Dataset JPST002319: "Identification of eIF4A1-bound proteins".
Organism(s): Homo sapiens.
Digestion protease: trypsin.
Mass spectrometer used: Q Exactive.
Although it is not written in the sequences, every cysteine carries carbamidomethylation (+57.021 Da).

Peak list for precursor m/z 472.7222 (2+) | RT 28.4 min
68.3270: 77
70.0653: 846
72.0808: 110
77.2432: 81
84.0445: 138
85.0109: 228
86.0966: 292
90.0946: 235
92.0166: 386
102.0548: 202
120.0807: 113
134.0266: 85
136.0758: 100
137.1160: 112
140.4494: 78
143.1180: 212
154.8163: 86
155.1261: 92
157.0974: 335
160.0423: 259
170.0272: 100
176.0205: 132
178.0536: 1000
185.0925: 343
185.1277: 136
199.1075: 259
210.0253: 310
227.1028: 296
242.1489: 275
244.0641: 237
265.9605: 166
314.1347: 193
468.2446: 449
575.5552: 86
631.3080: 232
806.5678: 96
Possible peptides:
1) SPEYPEGR(+10) - 0.99
Elemental formula: C34[13C]6H59N7[15N]4O15; Calculated mass: 943.4275 Da; Intensity explained: 39%; Bond coverage: 5 of 7; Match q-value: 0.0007; Protein: Acetyl-CoA carboxylase 1 (ACACA, Q13085); Protein positions: 1668-1675; Protein's organism: Homo sapiens; Observed mass: 943.430 Da; Residues the ladder does not order: S1-P2, P5-E6
Marked peaks:
70.0653 immonium P
468.2446 y4
185.0925 b2
157.0974 a2
242.1489 y2
631.3080 y5
102.0548 immonium E
314.1347 b3
84.0445 immonium E-H2O
185.1277 y1
136.0758 immonium Y